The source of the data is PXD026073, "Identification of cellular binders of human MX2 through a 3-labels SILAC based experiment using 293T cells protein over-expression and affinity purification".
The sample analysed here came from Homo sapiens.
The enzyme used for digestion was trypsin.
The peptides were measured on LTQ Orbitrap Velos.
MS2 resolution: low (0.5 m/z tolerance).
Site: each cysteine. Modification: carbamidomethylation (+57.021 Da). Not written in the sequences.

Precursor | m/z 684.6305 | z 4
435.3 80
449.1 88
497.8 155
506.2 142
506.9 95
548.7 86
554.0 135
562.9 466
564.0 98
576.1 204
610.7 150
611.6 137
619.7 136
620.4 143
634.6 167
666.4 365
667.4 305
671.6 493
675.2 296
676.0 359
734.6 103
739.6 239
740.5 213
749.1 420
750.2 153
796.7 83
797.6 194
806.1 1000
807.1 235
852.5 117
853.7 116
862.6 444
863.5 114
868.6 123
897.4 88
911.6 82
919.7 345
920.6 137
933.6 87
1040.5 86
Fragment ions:
666.4: b6
852.5: b8 +GE
497.8: b10(2+) +AA
806.1: b15(2+)
862.6: b16(2+) +I
Candidate: DVTTK[Label:13C(6)15N(2)]LGEAAQLSCQIVGR[Label:13C(6)15N(4)]PLPDIK[Label:13C(6)15N(2)]
Match confidence: low
Neutral mass: 2734.493 Da